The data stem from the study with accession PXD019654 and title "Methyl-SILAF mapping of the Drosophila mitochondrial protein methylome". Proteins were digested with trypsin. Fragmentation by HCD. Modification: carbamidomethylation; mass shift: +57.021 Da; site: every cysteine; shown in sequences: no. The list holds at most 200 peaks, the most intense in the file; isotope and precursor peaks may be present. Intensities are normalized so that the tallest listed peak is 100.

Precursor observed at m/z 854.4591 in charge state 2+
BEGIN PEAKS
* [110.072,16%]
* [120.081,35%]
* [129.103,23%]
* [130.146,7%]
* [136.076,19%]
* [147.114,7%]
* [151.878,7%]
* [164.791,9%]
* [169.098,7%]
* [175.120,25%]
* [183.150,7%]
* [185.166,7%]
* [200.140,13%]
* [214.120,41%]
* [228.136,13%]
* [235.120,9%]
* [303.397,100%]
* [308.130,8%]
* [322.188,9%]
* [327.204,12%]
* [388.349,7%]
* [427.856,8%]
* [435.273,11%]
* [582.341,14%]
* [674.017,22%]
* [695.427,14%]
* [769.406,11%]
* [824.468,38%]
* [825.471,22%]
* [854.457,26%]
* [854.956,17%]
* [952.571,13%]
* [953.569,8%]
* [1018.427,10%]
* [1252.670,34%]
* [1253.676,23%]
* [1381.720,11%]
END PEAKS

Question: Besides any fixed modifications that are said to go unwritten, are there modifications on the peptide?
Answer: Modifications to report: none.

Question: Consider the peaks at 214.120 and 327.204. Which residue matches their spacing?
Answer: Gap: 113.084 | Match: leucine or isoleucine (L/I) | Residue mass: 113.084

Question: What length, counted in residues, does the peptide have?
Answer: Its length is 14 residues.

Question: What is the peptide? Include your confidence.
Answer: VNLEGDQKELFLFR [secure]

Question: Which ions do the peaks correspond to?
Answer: F immonium at 120.081; y1 at 175.120; int(NL-CO) at 200.140; b2 at 214.120; int(NL) at 228.136; y2 at 322.188; b3 at 327.204; y3 at 435.273; y4 at 582.341; y5 at 695.427; y6 at 824.468; y6 13C at 825.471; p++ at 854.457; p++ 13C at 854.956; y7 at 952.571; y7 13C at 953.569; y10 at 1252.670; y10 13C at 1253.676; y11 at 1381.720

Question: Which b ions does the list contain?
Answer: b2 and b3.

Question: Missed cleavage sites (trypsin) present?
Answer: Total missed: 1 (after K8).